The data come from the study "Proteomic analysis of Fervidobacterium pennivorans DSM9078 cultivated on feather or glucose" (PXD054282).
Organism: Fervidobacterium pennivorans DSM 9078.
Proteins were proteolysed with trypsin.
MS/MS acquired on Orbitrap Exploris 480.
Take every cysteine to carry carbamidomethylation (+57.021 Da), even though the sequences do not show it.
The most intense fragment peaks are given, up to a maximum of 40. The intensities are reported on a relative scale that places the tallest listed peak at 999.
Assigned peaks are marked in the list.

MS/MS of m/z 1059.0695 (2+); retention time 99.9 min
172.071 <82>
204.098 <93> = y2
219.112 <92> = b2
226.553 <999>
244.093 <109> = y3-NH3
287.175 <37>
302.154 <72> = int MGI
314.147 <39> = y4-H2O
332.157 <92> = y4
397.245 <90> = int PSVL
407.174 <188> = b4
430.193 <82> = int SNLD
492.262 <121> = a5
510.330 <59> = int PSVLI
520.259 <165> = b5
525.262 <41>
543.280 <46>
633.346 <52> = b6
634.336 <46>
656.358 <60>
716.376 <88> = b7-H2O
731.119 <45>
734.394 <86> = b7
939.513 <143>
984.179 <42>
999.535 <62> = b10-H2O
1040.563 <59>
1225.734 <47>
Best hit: AFMGIITPSVLISNLDIAGNA (90%)
PTMs: none
Error: +0.3 ppm
Share of listed intensity explained: 47%
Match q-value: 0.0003
From protein: Zn-dependent protease-like protein (Ferpe_1908, H9UEL4)
Neutral mass: 2116.124 Da